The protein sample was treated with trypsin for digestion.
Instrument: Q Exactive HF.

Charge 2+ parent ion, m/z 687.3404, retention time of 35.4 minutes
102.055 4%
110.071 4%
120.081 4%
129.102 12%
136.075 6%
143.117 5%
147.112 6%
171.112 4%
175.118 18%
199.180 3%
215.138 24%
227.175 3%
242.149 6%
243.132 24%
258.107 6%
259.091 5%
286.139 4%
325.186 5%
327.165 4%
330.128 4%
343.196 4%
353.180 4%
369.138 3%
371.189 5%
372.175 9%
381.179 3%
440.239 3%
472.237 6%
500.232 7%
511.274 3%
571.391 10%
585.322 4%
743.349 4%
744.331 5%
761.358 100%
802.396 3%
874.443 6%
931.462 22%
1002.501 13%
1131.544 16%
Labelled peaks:
ion	m/z
y_1 +R	175.118
y_6	761.358
y_6²⁺	381.179
y_7 +I	874.443
y_8 +G	931.462
y_9 +A	1002.501
y_10 +E	1131.544
b_2 +LE	243.132
b_3 +E	372.175
b_5 +AG	500.232
y_6-H2O	743.349
y_6-NH3	744.331
a_2	215.138
a_5	472.237
internal GI-CO	143.117
internal GI	171.112
internal AGI	242.149
internal EAG	258.107
internal EE	259.091
internal PTQ	327.165
internal EEA	330.128
internal EAGI	371.189
imm(E)	102.055
Putative IDs:
  LEEAGIPTQMER (prob. 99%)
Mods: none
Elemental formula: C57H96N16O21S
Monoisotopic mass: 1372.6657 Da
Mass error: +0.4 ppm
Bond coverage: 6 of 11
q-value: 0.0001
Measured neutral mass: 1372.666 Da
Order not shown by the fragments: L1-E2, P7-E11